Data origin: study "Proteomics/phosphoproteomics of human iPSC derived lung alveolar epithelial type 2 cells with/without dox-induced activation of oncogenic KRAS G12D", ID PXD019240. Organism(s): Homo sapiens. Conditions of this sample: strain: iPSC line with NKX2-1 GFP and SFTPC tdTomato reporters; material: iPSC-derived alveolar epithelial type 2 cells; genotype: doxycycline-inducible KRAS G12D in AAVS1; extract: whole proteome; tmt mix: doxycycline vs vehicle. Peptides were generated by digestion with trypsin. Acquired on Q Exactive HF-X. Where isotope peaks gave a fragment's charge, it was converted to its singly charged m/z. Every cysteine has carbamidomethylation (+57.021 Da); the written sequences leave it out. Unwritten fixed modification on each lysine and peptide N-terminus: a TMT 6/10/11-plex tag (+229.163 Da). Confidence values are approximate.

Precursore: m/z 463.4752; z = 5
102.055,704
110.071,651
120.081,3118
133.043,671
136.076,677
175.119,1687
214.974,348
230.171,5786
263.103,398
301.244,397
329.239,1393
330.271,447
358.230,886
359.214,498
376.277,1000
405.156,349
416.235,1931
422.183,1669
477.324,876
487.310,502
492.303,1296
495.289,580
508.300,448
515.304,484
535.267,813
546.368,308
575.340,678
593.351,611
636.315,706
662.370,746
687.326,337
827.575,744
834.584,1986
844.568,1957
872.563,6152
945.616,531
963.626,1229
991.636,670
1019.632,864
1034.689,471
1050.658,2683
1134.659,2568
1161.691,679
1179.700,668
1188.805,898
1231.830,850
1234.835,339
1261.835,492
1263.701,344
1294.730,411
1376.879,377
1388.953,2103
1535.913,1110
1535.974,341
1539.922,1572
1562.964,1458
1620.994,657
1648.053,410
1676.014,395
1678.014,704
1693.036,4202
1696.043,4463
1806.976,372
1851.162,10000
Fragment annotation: {"immonium E": 102.06, "immonium F": 120.08, "intact tag": 230.17, "b1+": 359.21, "y1+": 376.28, "b2+": 416.24, "y2+": 477.32, "a3+": 487.31, "b3+": 515.30, "y3+": 834.58, "a4+": 844.57, "b4+": 872.56, "y4-H2O+": 945.62, "y4+": 963.63, "a5+": 991.64, "b5+": 1019.63, "y5+": 1050.66, "b6+": 1134.66, "y6-H2O+": 1161.69, "y6+": 1179.70, "b7+": 1263.70, "y7+": 1294.73}
Candidate: EGVKFDESEKTK
ID confidence: 99%
Close rivals: -
Mods: only the fixed ones
Chemical formula: C92[13C]16H177N19[15N]4O31
Bond coverage: 11 of 11
Protein match: Endoplasmin (HSP90B1, P14625)
Taxon: Homo sapiens